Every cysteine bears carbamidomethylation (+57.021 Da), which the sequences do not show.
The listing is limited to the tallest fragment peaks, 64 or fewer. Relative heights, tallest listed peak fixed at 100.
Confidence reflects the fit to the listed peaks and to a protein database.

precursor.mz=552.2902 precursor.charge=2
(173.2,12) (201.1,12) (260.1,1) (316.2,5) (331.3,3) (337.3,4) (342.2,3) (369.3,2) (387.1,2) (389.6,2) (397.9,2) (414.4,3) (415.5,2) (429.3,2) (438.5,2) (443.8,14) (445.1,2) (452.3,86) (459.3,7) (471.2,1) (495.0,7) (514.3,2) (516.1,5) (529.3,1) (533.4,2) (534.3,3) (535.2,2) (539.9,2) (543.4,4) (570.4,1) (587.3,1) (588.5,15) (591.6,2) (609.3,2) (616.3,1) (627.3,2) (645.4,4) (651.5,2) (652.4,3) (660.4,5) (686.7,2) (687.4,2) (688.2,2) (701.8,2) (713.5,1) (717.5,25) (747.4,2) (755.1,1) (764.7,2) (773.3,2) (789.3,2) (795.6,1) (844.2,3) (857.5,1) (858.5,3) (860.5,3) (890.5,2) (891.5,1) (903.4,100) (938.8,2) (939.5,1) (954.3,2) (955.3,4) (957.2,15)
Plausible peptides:
1. SIWEEGAAIK (99%)
Elemental formula: C50H78N12O16; Monoisotopic mass: 1102.5659 Da; Bonds covered: 7 of 9; Order not shown by the fragments: S1-I2, G6-A7
Fragment matches: 173.2 = a2; 201.1 = b2; 331.3 = y3; 387.1 = b3; 452.3 = y8^2+; 459.3 = y5; 516.1 = b4; 543.4 = precursor-H2O^2+; 588.5 = y6; 645.4 = b5; 717.5 = y7; 773.3 = b7; 844.2 = b8; 903.4 = y8; 957.2 = b9

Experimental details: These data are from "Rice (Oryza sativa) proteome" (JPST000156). The biological source of the sample is Oryza sativa. The digestion used trypsin. MS instrument: LTQ Orbitrap. Fragment masses are of low resolution, good to about 0.5 m/z.